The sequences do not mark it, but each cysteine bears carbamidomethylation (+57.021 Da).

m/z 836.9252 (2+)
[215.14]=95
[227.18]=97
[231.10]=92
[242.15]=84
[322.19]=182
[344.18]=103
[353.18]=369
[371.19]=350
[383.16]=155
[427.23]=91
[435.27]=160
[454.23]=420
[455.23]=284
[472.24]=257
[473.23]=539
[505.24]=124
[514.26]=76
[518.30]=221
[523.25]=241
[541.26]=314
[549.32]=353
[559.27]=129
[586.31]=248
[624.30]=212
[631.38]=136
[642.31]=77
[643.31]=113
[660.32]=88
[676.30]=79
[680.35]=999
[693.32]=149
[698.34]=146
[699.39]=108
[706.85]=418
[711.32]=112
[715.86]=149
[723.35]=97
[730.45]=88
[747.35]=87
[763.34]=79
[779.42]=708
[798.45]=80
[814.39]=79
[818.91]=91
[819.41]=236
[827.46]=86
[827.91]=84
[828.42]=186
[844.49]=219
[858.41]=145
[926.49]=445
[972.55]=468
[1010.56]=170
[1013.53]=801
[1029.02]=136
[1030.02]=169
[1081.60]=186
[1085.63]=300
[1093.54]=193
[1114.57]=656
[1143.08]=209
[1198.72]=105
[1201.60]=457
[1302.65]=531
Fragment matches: 215.14: a2, 242.15: internal-LQ, 322.19: y2, 353.18: b3-H2O, 371.19: b3, 435.27: y3, 454.23: b4-H2O, 472.24: b4, 541.26: b5-H2O, 549.32: y4, 559.27: b5, 642.31: b6-H2O, 643.31: y11-NH3++, 660.32: b6, 680.35: y5, 706.85: y12-H2O++, 715.86: y12++, 747.35: b7, 779.42: y6, 827.91: precursor-H2O++, 828.42: precursor-NH3++, 926.49: y7, 1013.53: y8, 1114.57: y9, 1201.60: y10, 1302.65: y11
Possible sequences:
1) ELQTSTSFVMNLFR, near certain
Modifications: none; Chemical formula: C74H117N19O23S; Theoretical neutral mass: 1671.8290 Da; Precursor error: +4.1 ppm; Matched intensity: 57%; Bond coverage: 11 of 13; Observed mass: 1671.836 Da; Order not shown by the fragments: E1-L2, F13-R14

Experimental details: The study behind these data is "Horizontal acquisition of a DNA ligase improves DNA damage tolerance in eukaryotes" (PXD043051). The biological source of the sample is Adineta vaga. Recorded for this sample: material: whole animal soluble protein extract. Cleaved with trypsin. Acquisition was done on timsTOF Pro.